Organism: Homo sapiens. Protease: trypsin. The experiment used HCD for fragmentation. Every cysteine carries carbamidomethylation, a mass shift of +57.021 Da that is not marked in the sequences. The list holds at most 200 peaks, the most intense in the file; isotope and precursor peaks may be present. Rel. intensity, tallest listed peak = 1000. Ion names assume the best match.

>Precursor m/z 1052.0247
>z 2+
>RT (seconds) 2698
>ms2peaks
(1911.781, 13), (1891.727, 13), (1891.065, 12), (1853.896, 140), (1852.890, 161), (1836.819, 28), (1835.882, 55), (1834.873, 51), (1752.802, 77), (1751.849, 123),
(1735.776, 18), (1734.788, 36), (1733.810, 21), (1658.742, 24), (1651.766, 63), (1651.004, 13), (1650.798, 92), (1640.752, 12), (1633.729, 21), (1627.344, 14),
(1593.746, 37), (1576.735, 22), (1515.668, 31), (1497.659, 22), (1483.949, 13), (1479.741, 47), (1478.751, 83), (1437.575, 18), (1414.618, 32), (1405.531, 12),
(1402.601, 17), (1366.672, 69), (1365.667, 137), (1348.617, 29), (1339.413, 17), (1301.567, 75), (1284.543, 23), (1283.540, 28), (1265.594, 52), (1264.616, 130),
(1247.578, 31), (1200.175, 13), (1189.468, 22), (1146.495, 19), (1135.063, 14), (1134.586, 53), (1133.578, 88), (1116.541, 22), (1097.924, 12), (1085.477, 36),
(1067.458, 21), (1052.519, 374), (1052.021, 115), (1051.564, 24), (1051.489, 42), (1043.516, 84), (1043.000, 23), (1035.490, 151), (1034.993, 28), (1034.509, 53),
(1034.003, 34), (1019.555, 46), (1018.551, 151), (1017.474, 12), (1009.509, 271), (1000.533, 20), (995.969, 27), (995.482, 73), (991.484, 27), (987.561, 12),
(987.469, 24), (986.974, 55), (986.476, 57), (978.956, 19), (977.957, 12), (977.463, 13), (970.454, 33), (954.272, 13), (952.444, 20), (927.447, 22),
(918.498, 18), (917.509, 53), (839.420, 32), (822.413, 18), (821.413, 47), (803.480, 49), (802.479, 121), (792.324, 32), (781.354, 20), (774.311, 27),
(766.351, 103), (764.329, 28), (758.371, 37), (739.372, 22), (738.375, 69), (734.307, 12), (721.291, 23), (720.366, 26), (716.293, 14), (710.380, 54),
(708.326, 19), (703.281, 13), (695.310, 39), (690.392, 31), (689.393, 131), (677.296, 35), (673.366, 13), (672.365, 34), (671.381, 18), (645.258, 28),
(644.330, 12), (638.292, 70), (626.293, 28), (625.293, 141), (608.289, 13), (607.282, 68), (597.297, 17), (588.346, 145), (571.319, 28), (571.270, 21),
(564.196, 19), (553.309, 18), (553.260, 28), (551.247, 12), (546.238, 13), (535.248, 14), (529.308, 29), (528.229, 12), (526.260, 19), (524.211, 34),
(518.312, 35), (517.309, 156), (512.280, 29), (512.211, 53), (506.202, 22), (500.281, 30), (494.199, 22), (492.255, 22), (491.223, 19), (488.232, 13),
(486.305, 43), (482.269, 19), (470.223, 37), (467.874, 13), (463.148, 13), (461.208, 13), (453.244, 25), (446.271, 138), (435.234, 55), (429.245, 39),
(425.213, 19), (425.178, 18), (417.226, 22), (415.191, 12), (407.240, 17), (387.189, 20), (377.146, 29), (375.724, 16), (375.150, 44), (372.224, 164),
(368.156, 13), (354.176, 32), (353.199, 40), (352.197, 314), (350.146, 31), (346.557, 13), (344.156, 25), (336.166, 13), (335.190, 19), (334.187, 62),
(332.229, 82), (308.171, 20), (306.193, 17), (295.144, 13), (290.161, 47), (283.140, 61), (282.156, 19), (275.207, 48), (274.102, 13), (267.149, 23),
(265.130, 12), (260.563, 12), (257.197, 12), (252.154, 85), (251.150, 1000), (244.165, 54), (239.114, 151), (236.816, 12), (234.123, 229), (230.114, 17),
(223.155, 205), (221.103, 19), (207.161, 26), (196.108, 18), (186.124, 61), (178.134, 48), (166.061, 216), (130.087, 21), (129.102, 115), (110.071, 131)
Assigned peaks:
275.207	y2
332.229	y3
446.271	y4
517.309	y5
588.346	y6
689.393	y7
802.479	y8
917.509	y9
1018.551	y10
1133.578	y11
1264.616	y12
1365.667	y13
1478.751	y14
1650.798	y16
1751.849	y17
1852.890	y18
995.482	y19++
251.150	b2
352.197	b3
453.244	b4
625.293	b6
738.375	b7
839.420	b8
1301.567	b12
129.102	y1-H2O
130.087	y1-NH3
257.197	y2-H2O
429.245	y4-NH3
500.281	y5-NH3
571.319	y6-NH3
671.381	y7-H2O
672.365	y7-NH3
1000.533	y10-H2O
1116.541	y11-NH3
1834.873	y18-H2O
986.476	y19-H2O++
334.187	b3-H2O
435.234	b4-H2O
492.255	b5-H2O
607.282	b6-H2O
720.366	b7-H2O
821.413	b8-H2O
223.155	a2
597.297	a6
710.380	a7
1043.516	precursor-NH3++
1052.021	precursor++
186.124	int(GK)
221.103	int(HT-H2O)
239.114	int(HT)
274.102	int(TGD)
375.150	int(TTGD)
387.189	int(TGDL)
461.208	int(DLTM)
463.148	int(MDTD)
110.071	imm. H
252.154	b2 isotope
335.190	b3-H2O isotope
353.199	b3 isotope
518.312	y5 isotope
608.289	b6-H2O isotope
626.293	b6 isotope
673.366	y7-NH3 isotope
690.392	y7 isotope
739.372	b7 isotope
803.480	y8 isotope
822.413	b8-H2O isotope
986.974	y19-H2O++ isotope
987.469	y19-H2O++ 2nd isotope
1019.555	y10 isotope
1134.586	y11 isotope
1366.672	y13 isotope
1479.741	y14 isotope
1835.882	y18-H2O isotope
1853.896	y18 isotope
Candidates, best first:
1. LHTTGDLTMDTDLTAANGKK (99%)
Formula: C87H147N25O33S; Calculated monoisotopic mass: 2102.0314 Da; Cleavages seen: 17 of 19; Protein's organism: Homo sapiens; Observed mass: 2102.035 Da